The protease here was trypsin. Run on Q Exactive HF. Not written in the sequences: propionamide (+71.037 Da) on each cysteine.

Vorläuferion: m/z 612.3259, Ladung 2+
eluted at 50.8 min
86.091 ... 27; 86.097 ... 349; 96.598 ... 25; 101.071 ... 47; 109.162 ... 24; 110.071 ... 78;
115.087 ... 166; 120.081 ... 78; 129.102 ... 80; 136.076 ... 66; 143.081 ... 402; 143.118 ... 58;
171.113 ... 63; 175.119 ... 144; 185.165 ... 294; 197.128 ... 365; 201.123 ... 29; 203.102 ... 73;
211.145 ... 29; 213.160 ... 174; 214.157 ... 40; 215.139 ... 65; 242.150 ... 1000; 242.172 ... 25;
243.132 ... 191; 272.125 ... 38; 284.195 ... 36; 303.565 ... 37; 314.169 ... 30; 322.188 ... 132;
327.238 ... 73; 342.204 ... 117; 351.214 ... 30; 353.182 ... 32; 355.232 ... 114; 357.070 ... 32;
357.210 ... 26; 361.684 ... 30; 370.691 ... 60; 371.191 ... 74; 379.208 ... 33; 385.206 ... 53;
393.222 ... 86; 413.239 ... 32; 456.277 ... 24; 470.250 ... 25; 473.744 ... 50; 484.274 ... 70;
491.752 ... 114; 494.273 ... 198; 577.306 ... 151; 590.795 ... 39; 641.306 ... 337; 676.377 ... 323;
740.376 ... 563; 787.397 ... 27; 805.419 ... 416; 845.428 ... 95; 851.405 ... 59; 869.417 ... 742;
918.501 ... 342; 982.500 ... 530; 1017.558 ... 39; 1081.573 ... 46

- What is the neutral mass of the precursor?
  A neutral mass of 1222.637 Da follows from (m/z − 1.00728) × 2.

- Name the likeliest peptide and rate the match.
  AAVLEVM(+15.99)TAFR
Conf.: very strong, 99%
Not ruled out: none close

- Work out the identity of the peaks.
  y1 at 175.12, y2 at 322.19, y3 at 393.22, y4 at 494.27, y5 at 641.31, y6 at 740.38, y6++ at 370.69, y7 at 869.42, y8 at 982.50, y8++ at 491.75, y9 at 1081.57, b2 at 143.08, b3 at 242.15, b4 at 355.23, b5 at 484.27, y5-CH4SO at 577.31, y6-CH4SO at 676.38, y6-H2O++ at 361.68, y7-CH4SO at 805.42, y7-H2O at 851.41, y8-CH4SO at 918.50, a2 at 115.09, a3 at 214.16, a4 at 327.24, int(AV-CO) at 143.12, int(AV) at 171.11, int(VL-CO) at 185.17, int(VL) at 213.16, int(LE-CO) at 215.14, int(LE) at 243.13, int(AVL) at 284.20, int(VLE) at 342.20, int(AVLE) at 413.24, L/I immonium at 86.10, F immonium at 120.08